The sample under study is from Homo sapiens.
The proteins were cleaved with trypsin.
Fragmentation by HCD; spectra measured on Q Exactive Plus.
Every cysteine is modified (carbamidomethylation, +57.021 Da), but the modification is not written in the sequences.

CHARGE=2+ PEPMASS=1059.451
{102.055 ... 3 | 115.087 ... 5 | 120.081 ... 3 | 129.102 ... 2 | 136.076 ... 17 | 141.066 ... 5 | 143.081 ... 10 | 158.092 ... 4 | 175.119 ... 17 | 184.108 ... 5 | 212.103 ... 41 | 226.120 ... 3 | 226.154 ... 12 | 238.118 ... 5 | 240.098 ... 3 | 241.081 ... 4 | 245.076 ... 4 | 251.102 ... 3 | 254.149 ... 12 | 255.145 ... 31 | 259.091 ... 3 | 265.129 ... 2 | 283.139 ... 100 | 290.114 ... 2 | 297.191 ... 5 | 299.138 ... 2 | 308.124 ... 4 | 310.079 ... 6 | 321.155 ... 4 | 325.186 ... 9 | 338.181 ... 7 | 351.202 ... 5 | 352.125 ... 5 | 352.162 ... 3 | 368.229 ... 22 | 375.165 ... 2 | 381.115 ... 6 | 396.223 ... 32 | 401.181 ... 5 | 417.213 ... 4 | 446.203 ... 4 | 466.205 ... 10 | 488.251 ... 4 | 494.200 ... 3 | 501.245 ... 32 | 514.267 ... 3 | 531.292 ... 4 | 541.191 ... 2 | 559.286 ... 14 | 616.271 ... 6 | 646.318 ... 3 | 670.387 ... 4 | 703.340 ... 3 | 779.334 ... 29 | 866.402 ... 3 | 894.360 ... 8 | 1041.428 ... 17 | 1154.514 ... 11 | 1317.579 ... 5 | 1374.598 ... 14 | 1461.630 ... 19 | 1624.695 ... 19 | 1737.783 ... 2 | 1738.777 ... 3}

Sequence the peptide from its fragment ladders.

Neutral precursor mass: 2116.887 Da, from m/z 1059.451 at charge 2+.

Series: y; read from: C-terminus; start: water plus a proton (19.018):
y1 175.119: +156.101 = R
y2 338.181: +163.062 = Y
y3 501.245: +163.064 = Y
y4 616.271: +115.026 = D
y5 779.334: +163.063 = Y
y6 894.360: +115.026 = D
y7 1041.428: +147.068 = F
y8 1154.514: +113.086 = L/I
y9 1317.579: +163.065 = Y
y10 1374.598: +57.019 = G
y11 1461.630: +87.032 = S
y12 1624.695: +163.065 = Y
y13 1737.783: +113.088 = L/I
What is left from the last y ion to MH+: 380.11 = a gap that this step does not resolve

b ladder as read from the N-terminus, with a proton (1.007) as the base:
b2 143.081: +142.074 = maybe A + A
b3 310.079: +166.998 = S(+79.97)
b4 381.115: +71.036 = A
b5 494.200: +113.085 = L/I

These singly charged ions give only part of the sequence: [142.074]S[Phospho]ALYSGYLFDYDYYR. Each L may be isoleucine.

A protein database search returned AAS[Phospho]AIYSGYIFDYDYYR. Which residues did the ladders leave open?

AA accounts for the 142.074 gap (calc. 142.074).
Whole peptide: calculated 2116.882 Da, measured 2116.887.

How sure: near certain
Assignments: [(115.09, "a2"), (120.08, "imm F"), (136.08, "imm Y"), (143.08, "b2"), (158.09, "y1-NH3"), (175.12, "y1"), (212.10, "b3-H3PO4"), (251.10, "internal YS"), (283.14, "b4-H3PO4"), (290.11, "internal YSG-H2O"), (308.12, "internal YSG"), (310.08, "b3"), (321.16, "y2-NH3"), (338.18, "y2"), (352.13, "internal S[Phospho]AI"), (381.12, "b4"), (396.22, "b5-H3PO4"), (466.21, "a5"), (494.20, "b5"), (501.25, "y3"), (541.19, "internal FDYD"), (559.29, "b6-H3PO4"), (616.27, "y4"), (646.32, "b7-H3PO4"), (703.34, "b8-H3PO4"), (779.33, "y5"), (866.40, "b9-H3PO4"), (894.36, "y6"), (1041.43, "y7"), (1154.51, "y8"), (1317.58, "y9"), (1374.60, "y10"), (1461.63, "y11"), (1624.70, "y12"), (1737.78, "y13"), (1738.78, "y13 13C")]